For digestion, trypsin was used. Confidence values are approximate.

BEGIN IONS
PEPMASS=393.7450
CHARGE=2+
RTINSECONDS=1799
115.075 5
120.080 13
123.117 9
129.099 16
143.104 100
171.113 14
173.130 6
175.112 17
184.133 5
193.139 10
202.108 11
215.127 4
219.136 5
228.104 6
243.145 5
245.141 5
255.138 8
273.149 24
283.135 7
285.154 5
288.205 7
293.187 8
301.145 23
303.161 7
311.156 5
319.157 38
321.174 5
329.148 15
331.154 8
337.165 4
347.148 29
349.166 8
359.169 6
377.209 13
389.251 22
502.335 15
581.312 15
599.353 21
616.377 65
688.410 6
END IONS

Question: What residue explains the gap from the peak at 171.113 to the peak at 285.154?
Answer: The step is 114.041; asparagine (N) has residue mass 114.043 and matches it.

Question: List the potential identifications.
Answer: GLNLTLR (probable)

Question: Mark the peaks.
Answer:
616.377,y5
389.251,y3
599.353,y5-NH3
502.335,y4
171.113,b2
288.205,y2
285.154,b3

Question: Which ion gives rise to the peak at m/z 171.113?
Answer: m/z 171.113 = b2; the first 2 residues (GL), charge 1+.

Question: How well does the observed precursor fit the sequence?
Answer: Against the calculated m/z of 393.7452, the error is -0.6 ppm.

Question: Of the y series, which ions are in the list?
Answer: y2, y3, y4 and y5.